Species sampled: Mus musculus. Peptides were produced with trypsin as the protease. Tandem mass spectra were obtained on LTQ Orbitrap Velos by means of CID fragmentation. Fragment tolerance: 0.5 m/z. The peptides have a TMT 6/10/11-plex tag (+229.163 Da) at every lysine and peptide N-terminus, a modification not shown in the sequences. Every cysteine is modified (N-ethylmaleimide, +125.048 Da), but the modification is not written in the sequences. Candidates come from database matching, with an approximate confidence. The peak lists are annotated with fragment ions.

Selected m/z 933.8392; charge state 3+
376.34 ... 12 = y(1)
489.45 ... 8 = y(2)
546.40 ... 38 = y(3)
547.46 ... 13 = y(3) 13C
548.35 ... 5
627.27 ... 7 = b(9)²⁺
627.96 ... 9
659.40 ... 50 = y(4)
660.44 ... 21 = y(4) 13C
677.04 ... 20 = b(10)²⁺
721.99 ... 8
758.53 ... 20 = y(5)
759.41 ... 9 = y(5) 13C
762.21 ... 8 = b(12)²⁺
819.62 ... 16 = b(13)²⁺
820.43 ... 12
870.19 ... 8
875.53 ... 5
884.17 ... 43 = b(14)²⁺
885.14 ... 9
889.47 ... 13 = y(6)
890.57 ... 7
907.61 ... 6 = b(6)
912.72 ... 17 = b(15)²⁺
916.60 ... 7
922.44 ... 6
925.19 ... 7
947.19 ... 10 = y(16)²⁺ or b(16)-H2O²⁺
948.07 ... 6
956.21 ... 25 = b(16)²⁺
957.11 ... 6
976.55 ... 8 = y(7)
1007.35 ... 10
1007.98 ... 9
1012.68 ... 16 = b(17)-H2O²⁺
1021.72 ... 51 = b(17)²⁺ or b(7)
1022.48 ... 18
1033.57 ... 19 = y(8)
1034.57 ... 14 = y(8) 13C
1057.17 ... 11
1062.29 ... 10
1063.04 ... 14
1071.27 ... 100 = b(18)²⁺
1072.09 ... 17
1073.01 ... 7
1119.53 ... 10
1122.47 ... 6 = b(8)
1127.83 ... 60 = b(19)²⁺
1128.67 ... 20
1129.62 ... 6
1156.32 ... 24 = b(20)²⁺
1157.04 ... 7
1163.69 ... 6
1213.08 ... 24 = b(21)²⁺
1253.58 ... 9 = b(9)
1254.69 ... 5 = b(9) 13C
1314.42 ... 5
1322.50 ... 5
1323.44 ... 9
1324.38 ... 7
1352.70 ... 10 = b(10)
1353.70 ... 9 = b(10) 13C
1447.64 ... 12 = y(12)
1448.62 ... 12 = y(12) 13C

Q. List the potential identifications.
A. RLTGSYNTMVGNNEGSMVLGLK
Reliability: confident